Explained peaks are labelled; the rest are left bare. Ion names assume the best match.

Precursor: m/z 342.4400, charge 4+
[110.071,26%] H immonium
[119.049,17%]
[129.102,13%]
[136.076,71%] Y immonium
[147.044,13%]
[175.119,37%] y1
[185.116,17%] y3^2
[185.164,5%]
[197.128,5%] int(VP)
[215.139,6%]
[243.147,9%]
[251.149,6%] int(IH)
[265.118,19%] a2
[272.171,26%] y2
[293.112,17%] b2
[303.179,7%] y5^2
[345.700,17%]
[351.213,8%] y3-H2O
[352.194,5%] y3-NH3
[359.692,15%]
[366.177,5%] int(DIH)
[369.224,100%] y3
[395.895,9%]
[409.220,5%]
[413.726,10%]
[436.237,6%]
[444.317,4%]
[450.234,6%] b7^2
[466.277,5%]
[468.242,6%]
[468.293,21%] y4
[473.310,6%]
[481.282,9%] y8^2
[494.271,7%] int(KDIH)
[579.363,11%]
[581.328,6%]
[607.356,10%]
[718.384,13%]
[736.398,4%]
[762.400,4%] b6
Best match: YEIKDIHVPPR (prob. 0.90)
Modified residues: none
Error: -7.0 ppm
Precursor neutral mass: 1365.731 Da
Residues whose order the peaks leave open: Y1-E2, K4-I6

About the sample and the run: Species sampled: Homo sapiens. Enzyme: trypsin. Fragmentation: HCD.